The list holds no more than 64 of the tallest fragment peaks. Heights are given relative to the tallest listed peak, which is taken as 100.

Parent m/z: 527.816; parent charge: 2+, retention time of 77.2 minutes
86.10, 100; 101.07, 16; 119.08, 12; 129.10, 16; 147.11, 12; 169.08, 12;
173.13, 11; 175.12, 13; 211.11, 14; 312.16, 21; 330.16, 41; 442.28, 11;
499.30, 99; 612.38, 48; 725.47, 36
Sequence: LSELLGAPVR 99%
Chemical formula: C47H83N13O14
Bond coverage: 5 of 9
From protein: Protein SirB1 N-terminal domain-containing protein (CHLRE_11g483200v5, A0A2K3D8W6)
Residues: 328-337
Measured neutral mass: 1053.617 Da
Interpreted peaks:
- 86.10: imm. L/I
- 499.30: y5+
- 612.38: y6+
- 330.16: b3+
- 725.47: y7+
- 312.16: b3-H2O+
- 175.12: y1+
- 173.13: a2+
- 442.28: y4+

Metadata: The specimen is from Chlamydomonas reinhardtii. Conditions of this sample: material: soluble secretome of mating gametes; extract: SDS-PAGE gel slice, tryptic digest. Protease used: trypsin. Mass spectrometer used: Orbitrap Fusion.